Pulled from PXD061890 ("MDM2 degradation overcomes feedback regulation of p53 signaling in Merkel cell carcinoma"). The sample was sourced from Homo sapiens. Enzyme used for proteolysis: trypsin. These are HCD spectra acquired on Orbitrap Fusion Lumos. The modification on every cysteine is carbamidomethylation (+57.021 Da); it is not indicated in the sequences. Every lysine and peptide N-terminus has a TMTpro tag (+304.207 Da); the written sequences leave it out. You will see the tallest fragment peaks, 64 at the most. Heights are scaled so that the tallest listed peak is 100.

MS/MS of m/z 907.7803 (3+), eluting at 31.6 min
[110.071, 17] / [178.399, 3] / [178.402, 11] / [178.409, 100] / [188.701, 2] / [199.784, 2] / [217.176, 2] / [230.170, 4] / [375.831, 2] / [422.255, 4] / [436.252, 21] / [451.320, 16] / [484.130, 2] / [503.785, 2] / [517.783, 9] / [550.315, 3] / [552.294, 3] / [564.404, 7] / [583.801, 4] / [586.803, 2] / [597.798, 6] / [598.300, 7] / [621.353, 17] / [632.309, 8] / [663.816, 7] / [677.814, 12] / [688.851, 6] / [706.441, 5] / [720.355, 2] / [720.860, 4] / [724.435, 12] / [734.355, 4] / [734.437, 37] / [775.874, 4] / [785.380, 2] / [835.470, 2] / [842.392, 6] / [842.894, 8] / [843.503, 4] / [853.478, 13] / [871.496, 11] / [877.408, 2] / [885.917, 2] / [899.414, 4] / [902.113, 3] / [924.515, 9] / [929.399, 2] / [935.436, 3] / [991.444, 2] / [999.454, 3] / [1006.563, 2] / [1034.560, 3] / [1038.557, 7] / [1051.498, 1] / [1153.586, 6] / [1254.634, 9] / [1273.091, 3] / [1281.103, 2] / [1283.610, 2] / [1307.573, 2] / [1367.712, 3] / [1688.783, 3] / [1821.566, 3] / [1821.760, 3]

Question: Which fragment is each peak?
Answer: y1 451.320 | y2 564.404 | y3 724.435 | y4 853.478 | y5 924.515 | y6 1038.557 | y7 1153.586 | y8 1254.634 | y9 1367.712 | b3 550.315 | b4 621.353 | b5 734.437 | b6 871.496 | b6(2+) 436.252 | b7 1034.560 | b7(2+) 517.783 | b8(2+) 597.798 | b9(2+) 677.814 | b10(2+) 734.355 | b12(2+) 842.392 | b13(2+) 899.414 | b15(2+) 999.454 | y4-18 835.470 | b11-18(2+) 775.874 | a5 706.441 | a6 843.503 | a7 1006.563 | parent-17(3+) 902.113 | int YCC 484.130 | H immonium 110.071 | b8(2+) isotope 598.300 | b12(2+) isotope 842.894

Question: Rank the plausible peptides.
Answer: GSTALHYCCLTDNAECLK
Match probability: 0.99